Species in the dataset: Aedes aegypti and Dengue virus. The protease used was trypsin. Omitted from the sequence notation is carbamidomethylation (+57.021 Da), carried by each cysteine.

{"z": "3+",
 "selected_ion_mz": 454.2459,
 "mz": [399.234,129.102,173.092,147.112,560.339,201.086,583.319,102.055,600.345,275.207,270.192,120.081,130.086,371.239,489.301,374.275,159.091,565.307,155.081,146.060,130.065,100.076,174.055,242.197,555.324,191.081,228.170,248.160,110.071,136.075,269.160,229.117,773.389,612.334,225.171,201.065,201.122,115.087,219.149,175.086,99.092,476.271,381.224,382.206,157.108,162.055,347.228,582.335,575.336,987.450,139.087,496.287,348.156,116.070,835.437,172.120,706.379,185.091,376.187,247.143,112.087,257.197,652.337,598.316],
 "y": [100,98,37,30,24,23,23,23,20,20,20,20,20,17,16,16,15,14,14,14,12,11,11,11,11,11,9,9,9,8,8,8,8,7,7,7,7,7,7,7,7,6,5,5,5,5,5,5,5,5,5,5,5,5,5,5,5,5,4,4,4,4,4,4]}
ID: RIEPSW(diox)ADVKK - possible, 45%; or RLEPSW(diox)ADVKK - possible, 45%
The sequence fits with Ile and with Leu.
Fragment annotation (first sequence):
mz,ion
147.11,y1
275.21,y2
374.28,y3
489.30,y4
560.34,y5
270.19,b2
399.23,b3
496.29,b4
583.32,b5
987.45,b8
129.10,y1-H2O
130.09,y1-NH3
257.20,y2-H2O
381.22,b3-H2O
382.21,b3-NH3
565.31,b5-H2O
242.20,a2
371.24,a3
555.32,a5
185.09,internal-PS
228.17,internal-VK
102.06,immonium E
112.09,immonium R-NH3
159.09,immonium W